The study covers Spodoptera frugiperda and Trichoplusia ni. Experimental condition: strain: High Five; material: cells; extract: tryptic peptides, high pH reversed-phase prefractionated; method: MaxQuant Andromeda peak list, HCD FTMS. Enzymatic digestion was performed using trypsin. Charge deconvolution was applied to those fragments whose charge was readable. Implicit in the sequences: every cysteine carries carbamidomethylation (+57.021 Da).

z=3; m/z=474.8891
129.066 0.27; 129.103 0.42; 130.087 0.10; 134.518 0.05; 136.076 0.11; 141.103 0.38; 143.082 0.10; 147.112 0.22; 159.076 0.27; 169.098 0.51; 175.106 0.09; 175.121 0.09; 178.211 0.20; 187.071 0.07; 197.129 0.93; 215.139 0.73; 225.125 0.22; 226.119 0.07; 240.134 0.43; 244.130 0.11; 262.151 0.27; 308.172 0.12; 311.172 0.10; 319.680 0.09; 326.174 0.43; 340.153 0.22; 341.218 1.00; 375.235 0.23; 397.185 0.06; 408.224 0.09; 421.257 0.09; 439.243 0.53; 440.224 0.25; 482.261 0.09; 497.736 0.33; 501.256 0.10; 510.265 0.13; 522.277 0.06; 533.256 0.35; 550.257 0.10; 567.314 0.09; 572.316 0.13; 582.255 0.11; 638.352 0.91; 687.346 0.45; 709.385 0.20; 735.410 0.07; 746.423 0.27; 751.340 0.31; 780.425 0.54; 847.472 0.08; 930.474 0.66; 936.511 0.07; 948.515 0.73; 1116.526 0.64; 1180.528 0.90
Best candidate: EIDADKDNM(+15.99)LSR
ID confidence: 99%
Other contenders: none found
Mods: oxidation on M9
Molecular formula: C56H95N17O24S
Theoretical neutral mass: 1421.6457 Da
Precursor mass error: -0.1 ppm
Intensity explained: 34%
Residues the ladder does not order: E1-I2, D7-N8
Peak identities: y10 = 1180.528; a2 = 215.139; y10-CH4SO = 1116.526; y6-CH4SO = 687.346; y9++ = 533.256; y8++ = 497.736; y6 = 751.340; y2 = 262.151; y7++ = 440.224; y3 = 375.235; b2-H2O = 225.125; b3-H2O = 340.153; y5-CH4SO = 572.316; y10-NH3++ = 582.255; y9-CH4SO++ = 501.256; y7-CH4SO++ = 408.224; y1 = 175.121; y4 = 522.277